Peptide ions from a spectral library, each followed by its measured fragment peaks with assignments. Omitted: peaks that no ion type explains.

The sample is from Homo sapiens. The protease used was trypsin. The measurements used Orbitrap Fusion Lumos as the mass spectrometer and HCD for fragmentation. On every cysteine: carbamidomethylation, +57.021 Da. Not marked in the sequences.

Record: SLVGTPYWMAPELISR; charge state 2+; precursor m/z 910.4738
m=173.128 i=11.2 (a2)
m=175.118 i=4.6 (y1)
m=201.123 i=14.6 (b2)
m=233.128 i=6.5 (internal-PY-CO)
m=240.134 i=3.8 (internal-VGT-H2O)
m=258.145 i=3.3 (internal-VGT)
m=261.123 i=5.9 (internal-PY)
m=262.150 i=3.2 (y2)
m=282.181 i=2.0 (b3-H2O)
m=300.191 i=3.8 (b3)
m=357.214 i=2.9 (b4)
m=430.266 i=2.9 (a5)
m=440.251 i=5.1 (b5-H2O)
m=447.203 i=5.8 (internal-PYW)
m=458.261 i=3.6 (b5)
m=488.320 i=2.8 (y4)
m=578.243 i=2.3 (internal-PYWM)
m=649.284 i=3.3 (internal-PYWMA)
m=681.847 i=5.0 (y11++)
m=714.416 i=24.4 (y6)
m=751.880 i=2.9 (y13-H2O++)
m=785.453 i=20.9 (y7)
m=916.494 i=24.4 (y8)
m=1017.485 i=2.4 (b9-H2O)
m=1102.573 i=27.9 (y9)
m=1265.637 i=10.5 (y10)
m=1344.676 i=3.6 (y11-H2O)
m=1345.662 i=2.8 (y11-NH3)
m=1362.690 i=100.0 (y11)
m=1463.736 i=4.0 (y12)
m=1502.740 i=3.1 (y13-H2O)
m=1520.759 i=14.8 (y13)
m=1619.823 i=2.0 (y14)
P(correct): 0.99

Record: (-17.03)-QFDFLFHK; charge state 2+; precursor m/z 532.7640
m=110.071 i=18.4 (H immonium)
m=120.081 i=100.0 (F immonium)
m=129.102 i=49.5 (y1-H2O)
m=130.086 i=9.3 (y1-NH3)
m=147.112 i=14.5 (y1)
m=231.113 i=50.8 (a2)
m=233.166 i=9.5 (internal-FL-CO)
m=235.108 i=19.9 (internal-FD-CO)
m=259.108 i=20.9 (b2)
m=261.161 i=5.8 (internal-FL)
m=263.103 i=17.6 (internal-FD)
m=266.161 i=19.4 (y2-H2O)
m=284.171 i=41.6 (y2)
m=285.135 i=24.6 (internal-FH)
m=346.199 i=15.3 (y5++)
m=374.135 i=23.6 (b3)
m=398.220 i=12.0 (internal-LFH)
m=403.714 i=19.1 (y6++)
m=413.232 i=6.9 (y3-H2O)
m=431.240 i=39.7 (y3)
m=493.209 i=17.2 (a4)
m=521.206 i=18.0 (b4)
m=523.759 i=10.7 (precursor-H2O++)
m=544.326 i=45.0 (y4)
m=634.286 i=7.7 (b5)
m=691.390 i=22.4 (y5)
m=806.419 i=22.5 (y6)
P(correct): 0.99

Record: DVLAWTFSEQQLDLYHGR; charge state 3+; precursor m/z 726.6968
m=159.092 i=27.9 (W immonium)
m=175.119 i=15.4 (y1)
m=185.165 i=21.8 (internal-VL-CO)
m=187.108 i=100.0 (a2)
m=213.160 i=12.4 (internal-VL)
m=215.103 i=82.4 (b2)
m=232.141 i=34.3 (y2)
m=328.188 i=65.9 (b3)
m=369.200 i=49.5 (y3)
m=399.226 i=24.7 (b4)
m=532.265 i=32.1 (y4)
m=645.349 i=31.2 (y5)
m=673.331 i=20.0 (y11++)
m=746.866 i=28.4 (y12++)
m=760.376 i=39.7 (y6)
m=788.385 i=12.4 (y13-H2O++)
m=797.390 i=46.8 (y13++)
m=873.456 i=40.2 (y7)
m=881.919 i=13.4 (y14-NH3++)
m=890.428 i=39.4 (y14++)
m=925.948 i=26.4 (y15++)
m=982.484 i=13.6 (y16++)
m=1001.516 i=36.4 (y8)
m=1112.556 i=18.6 (y9-NH3)
m=1129.576 i=35.9 (y9)
m=1258.621 i=21.8 (y10)
m=1345.646 i=41.0 (y11)
m=1492.714 i=22.4 (y12)
m=1593.754 i=11.9 (y13)
P(correct): 0.90

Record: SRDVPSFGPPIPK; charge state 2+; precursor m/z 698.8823
m=129.102 i=38.0 (y1-H2O)
m=130.086 i=9.3 (y1-NH3)
m=147.113 i=29.4 (y1)
m=226.155 i=19.1 (y2-H2O)
m=244.166 i=100.0 (y2)
m=423.706 i=9.1 (b8++)
m=458.238 i=12.2 (b4)
m=472.239 i=14.7 (b9++)
m=520.765 i=19.3 (b10++)
m=738.427 i=41.5 (y7-NH3)
m=846.411 i=31.0 (b8)
m=1125.605 i=61.3 (a11)
m=1153.600 i=58.1 (b11)
P(correct): 0.98